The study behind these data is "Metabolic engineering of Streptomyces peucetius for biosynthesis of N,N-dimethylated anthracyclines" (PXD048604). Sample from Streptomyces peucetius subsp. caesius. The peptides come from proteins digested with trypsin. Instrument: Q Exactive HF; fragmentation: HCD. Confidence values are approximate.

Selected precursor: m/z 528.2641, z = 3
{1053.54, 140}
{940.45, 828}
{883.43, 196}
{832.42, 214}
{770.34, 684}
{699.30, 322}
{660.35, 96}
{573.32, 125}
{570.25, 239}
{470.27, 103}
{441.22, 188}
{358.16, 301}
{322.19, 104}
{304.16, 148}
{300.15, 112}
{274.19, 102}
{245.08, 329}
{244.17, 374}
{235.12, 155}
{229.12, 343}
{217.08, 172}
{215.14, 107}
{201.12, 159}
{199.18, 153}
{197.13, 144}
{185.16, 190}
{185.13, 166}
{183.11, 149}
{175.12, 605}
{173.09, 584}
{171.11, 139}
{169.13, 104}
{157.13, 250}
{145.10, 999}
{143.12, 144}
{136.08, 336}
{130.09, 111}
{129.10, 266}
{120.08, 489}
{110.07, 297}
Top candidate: TALDELGLAEEHER, 99%
PTMs: none
Calculated mass: 1581.7635 Da
Mass error: +4.4 ppm
Cleavages seen: 9 of 13
From protein: Globin (OGH68_12180, A0ABY6I860)
Protein positions: 103-116
Peaks accounted for: 110.07 Imm-H, 143.12 int(LG-CO), 145.10 a2, 157.13 int(AL-CO), 171.11 int(LG), 173.09 b2, 175.12 y1, 185.13 int(AL), 201.12 int(LD-CO), 217.08 int(DE-CO), 229.12 int(LD), 245.08 int(DE), 300.15 int(ALD), 304.16 y2, 358.16 int(LDE), 441.22 y3, 699.30 y5, 770.34 y6, 883.43 y7, 940.45 y8, 1053.54 y9